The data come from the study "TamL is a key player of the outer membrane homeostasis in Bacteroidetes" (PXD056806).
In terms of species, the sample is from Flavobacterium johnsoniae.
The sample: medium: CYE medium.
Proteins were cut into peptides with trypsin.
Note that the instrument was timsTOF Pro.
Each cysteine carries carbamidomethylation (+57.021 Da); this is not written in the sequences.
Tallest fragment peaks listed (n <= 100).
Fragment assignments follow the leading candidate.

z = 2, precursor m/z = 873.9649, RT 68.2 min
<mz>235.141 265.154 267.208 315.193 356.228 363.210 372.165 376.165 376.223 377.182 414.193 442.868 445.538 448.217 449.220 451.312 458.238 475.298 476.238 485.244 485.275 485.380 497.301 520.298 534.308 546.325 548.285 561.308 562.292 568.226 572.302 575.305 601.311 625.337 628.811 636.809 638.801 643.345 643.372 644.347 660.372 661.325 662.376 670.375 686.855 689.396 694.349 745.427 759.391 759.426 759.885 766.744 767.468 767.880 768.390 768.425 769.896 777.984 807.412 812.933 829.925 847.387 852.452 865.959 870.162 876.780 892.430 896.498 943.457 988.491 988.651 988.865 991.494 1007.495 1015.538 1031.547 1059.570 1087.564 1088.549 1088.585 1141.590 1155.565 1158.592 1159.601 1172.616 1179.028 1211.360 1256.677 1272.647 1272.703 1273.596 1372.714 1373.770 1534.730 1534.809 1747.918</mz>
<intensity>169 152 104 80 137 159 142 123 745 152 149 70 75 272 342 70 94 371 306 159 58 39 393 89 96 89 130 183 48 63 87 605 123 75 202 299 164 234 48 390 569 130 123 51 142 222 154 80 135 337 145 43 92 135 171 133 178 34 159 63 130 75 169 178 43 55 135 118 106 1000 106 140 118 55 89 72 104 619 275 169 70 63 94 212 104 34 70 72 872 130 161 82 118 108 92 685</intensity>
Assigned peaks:
mz,ion
988.49,b9
1272.65,y12
376.22,b3
1087.56,y10
575.31,y5
660.37,b6
475.30,b4
759.43,b7
476.24,y4
448.22,int. YVNA
643.35,b6-NH3
377.18,int. YVN
759.39,y14-NH3 2+
767.88,y14 2+
1172.62,b11
1158.59,y11
572.30,b5-NH3
1141.59,y11-NH3
670.38,y6-H2O
ID: VIYVNAVNDALVEEAK
Probability: 99%
Theoretical neutral mass: 1745.9200 Da
Share of listed intensity explained: 40%
Cleavages seen: 9 of 15
Source protein: RemB (remB, A5FJC9)
Protein positions: 90-105
Species: Flavobacterium johnsoniae
Measured neutral mass: 1745.915 Da
Residues whose order the peaks leave open: V1-I2, N8-D9, A10-L11, E13-K16